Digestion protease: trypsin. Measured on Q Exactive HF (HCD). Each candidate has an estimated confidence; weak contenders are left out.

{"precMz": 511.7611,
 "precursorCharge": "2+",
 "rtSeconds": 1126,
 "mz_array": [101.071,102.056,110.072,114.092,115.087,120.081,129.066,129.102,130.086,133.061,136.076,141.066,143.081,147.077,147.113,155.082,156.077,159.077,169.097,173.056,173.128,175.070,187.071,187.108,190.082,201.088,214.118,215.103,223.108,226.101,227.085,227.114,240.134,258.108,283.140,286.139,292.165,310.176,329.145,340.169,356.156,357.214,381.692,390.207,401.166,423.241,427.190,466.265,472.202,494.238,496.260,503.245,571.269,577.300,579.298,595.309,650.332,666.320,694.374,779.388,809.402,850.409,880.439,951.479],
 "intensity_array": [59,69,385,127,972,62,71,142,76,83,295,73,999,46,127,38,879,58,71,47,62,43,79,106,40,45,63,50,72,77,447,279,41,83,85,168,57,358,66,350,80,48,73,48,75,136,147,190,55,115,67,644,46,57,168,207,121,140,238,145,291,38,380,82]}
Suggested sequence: AAADVEGVYK
Assignment confidence: firm
PTMs: none; Molecular formula: C45H71N11O16; Theoretical neutral mass: 1021.5080 Da; Share of listed intensity explained: 55%; Bond coverage: 8 of 9; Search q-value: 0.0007; Residues whose order the peaks leave open: G7-V8
Identified fragments: immonium E = 102.056 | a2 = 115.087 | y1-H2O = 129.102 | y1-NH3 = 130.086 | immonium Y = 136.076 | b2 = 143.081 | y1 = 147.113 | int. AD-CO = 159.077 | int. AD = 187.071 | int. DV-CO = 187.108 | b3 = 214.118 | int. DV = 215.103 | int. AAD = 258.108 | int. ADV = 286.139 | y2-H2O = 292.165 | y2 = 310.176 | b4 = 329.145 | int. DVEG = 401.166 | y4 = 466.265 | prec-NH3^2 = 503.245 | y5-H2O = 577.300 | y5 = 595.309 | y6 = 694.374 | y7 = 809.402 | y8 = 880.439 | y9 = 951.479